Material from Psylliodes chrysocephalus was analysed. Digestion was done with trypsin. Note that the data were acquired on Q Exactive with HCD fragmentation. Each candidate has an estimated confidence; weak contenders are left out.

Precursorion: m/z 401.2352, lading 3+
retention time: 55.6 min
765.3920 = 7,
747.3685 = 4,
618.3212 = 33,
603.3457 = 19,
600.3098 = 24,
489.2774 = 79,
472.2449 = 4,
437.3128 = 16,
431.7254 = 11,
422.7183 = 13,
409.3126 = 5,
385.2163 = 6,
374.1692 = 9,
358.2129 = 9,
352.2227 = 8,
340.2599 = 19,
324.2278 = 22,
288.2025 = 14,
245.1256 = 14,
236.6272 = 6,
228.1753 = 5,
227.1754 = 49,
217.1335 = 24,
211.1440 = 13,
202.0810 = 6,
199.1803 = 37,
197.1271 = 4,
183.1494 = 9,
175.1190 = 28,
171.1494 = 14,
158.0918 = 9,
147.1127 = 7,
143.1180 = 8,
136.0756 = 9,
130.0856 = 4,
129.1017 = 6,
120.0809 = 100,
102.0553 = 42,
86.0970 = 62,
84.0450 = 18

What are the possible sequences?
IIIPFESNIR
Assignment confidence: 0.99
Other contenders: nothing close

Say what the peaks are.
  120.0809 imm F
  489.2774 y4+
  86.0970 imm L/I
  227.1754 b2+
  102.0553 imm E
  199.1803 a2+
  618.3212 y5+
  175.1190 y1+
  600.3098 y5-H2O+
  324.2278 int(IIP)
  340.2599 b3+
  84.0450 imm E-H2O
  437.3128 b4+
  288.2025 y2+
  422.7183 y7-H2O++
  211.1440 int(IP)
  431.7254 y7++
  358.2129 int(IPF)
  183.1494 int(IP-CO)
  158.0918 y1-NH3+
  374.1692 int(PFE)
  765.3920 y6+
  385.2163 y3-NH3+
  202.0810 int(SN)
  236.6272 y4-NH3++

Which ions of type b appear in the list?
b2, b3 and b4.